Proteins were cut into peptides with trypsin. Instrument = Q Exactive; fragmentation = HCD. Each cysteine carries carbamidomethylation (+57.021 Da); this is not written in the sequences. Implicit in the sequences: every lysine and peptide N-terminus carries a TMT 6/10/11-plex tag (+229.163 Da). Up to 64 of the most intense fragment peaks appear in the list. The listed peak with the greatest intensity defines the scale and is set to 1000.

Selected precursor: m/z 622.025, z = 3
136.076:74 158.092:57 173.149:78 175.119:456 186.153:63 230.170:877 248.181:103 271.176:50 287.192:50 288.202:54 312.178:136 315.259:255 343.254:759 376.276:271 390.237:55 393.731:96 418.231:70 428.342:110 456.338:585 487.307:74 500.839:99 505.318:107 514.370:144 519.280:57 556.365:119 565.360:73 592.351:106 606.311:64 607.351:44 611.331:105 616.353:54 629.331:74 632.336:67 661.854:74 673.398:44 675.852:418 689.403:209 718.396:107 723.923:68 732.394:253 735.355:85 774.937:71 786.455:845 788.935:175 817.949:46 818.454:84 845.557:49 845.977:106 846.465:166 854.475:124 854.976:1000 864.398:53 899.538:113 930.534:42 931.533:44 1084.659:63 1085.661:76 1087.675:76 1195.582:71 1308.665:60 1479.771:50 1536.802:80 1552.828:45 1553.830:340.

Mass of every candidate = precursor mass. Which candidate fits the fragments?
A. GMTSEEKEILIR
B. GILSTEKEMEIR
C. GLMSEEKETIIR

Result: A, GMTSEEKEILIR. Count of matched b and y ions: 17 for A, 4 for B and 5 for C.

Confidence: 99%
Peak assignments: tag ion = 230.17; y1 = 175.12; b8^2 = 675.85; b9^2 = 732.39; b10^2 = 788.94; y4 = 514.37; b7^2 = 611.33; y6^2 = 500.84; b5 = 735.36; y7^2 = 565.36; b2 = 418.23; y10^2 = 723.92; b4 = 606.31; y1-17 = 158.09; b3 = 519.28; a2 = 390.24; y2 = 288.20; prec-17^3 = 616.35; b6 = 864.40; b1 = 287.19; y2-17 = 271.18; y9^2 = 673.40